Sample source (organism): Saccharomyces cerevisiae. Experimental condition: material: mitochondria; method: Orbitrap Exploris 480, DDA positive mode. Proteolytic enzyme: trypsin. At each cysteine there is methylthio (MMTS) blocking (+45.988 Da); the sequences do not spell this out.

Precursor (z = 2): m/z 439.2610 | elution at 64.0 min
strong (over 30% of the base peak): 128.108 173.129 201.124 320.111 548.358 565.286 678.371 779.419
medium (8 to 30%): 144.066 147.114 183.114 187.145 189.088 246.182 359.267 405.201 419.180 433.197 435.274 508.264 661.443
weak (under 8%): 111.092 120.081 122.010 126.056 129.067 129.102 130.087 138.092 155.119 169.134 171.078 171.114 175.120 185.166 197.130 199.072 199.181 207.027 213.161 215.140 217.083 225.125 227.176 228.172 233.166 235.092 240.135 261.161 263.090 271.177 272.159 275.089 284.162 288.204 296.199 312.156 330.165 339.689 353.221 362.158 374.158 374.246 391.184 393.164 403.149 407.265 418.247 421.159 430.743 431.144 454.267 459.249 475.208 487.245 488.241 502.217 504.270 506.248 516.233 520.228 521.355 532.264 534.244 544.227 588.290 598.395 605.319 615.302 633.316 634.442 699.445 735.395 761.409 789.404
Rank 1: DTLLFLR (90%)
Modifications: none
Monoisotopic mass: 876.5069 Da
Mass error: +0.6 ppm
Explained intensity: 14%
Bond coverage: 5 of 6
Protein match: Long-chain-fatty-acid--CoA ligase 2 (FAA2, P39518)
Stretches of unproven order: D1-T2
Matched peaks: 120.08 (imm F); 175.12 (y1); 189.09 (a2); 199.07 (b2-H2O); 217.08 (b2); 271.18 (y2-NH3); 288.20 (y2); 312.16 (b3-H2O); 330.17 (b3); 418.25 (y3-NH3); 435.27 (y3); 548.36 (y4); 661.44 (y5)